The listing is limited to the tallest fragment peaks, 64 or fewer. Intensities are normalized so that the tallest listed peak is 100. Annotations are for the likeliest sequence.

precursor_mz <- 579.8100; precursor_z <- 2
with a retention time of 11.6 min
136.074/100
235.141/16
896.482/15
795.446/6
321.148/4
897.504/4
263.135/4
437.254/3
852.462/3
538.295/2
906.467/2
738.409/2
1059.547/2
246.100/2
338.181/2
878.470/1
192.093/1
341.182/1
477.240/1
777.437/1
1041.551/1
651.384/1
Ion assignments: 338.18 -> y2 | 896.48 -> y6 | 1059.55 -> y7 | 263.14 -> b2 | 321.15 -> y2-NH3 | 235.14 -> a2 | 136.07 -> imm Y
Interpretation: VYFPKWYR
Chance of being right: 0.90
Also possible: none
Modified residues: none | Chemical formula: C60H79N13O11 | Theoretical neutral mass: 1157.6022 Da | Precursor error: +2.8 ppm | Backbone bonds with an ion: 3 of 7 | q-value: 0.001 | Source protein: Uncharacterized protein (COLO4_09139, A0A1R3KD37) | Residues whose order the peaks leave open: F3-W6, Y7-R8

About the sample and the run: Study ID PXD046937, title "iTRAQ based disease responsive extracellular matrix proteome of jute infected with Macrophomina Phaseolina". Sample: Corchorus olitorius. Enzymatic digestion was performed using trypsin. MS/MS acquired on TripleTOF 6600.